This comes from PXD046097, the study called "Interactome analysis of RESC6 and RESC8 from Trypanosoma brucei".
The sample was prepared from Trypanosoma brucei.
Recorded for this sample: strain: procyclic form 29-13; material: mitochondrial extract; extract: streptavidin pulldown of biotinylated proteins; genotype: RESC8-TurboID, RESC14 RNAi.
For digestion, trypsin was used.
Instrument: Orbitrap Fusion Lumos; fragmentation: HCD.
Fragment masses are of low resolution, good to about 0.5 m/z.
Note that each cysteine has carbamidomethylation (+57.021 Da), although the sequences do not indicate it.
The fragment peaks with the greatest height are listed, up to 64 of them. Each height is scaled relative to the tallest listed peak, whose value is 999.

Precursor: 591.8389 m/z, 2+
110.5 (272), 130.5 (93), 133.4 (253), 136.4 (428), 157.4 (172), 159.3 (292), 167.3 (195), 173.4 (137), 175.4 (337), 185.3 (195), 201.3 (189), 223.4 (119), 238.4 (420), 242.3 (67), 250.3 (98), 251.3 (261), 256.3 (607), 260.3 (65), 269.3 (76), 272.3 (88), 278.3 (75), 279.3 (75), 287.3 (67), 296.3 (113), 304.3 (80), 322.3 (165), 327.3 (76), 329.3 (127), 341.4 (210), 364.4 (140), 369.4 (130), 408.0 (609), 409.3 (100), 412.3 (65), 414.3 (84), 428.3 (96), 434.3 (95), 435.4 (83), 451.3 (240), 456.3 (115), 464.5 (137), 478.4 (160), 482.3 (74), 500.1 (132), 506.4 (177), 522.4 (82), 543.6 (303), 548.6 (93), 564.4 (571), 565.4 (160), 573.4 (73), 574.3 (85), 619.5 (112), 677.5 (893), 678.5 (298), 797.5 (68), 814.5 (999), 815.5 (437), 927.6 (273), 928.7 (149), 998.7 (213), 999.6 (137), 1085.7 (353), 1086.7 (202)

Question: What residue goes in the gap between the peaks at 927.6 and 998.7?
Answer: The separation is 71.1, consistent with alanine (A) at residue mass 71.0.

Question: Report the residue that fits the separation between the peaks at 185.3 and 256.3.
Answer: The separation is 71.0, consistent with alanine (A) at residue mass 71.0.

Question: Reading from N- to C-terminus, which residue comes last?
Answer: R, that is, arginine.

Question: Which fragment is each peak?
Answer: 175.4 y1, 304.3 y2, 451.3 y3, 564.4 y4, 677.5 y5, 814.5 y6, 408.0 y6++, 927.6 y7, 464.5 y7++, 998.7 y8, 500.1 y8++, 1085.7 y9, 543.6 y9++, 185.3 b2, 256.3 b3, 369.4 b4, 506.4 b5, 619.5 b6, 287.3 y2-NH3, 434.3 y3-NH3, 797.5 y6-NH3, 341.4 a4, 565.4 y4 isotope, 678.5 y5 isotope, 815.5 y6 isotope, 928.7 y7 isotope, 999.6 y8 isotope, 1086.7 y9 isotope

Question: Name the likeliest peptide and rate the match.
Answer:
  PSALHLIFER (prob. 0.99)

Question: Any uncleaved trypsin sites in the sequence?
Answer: Zero.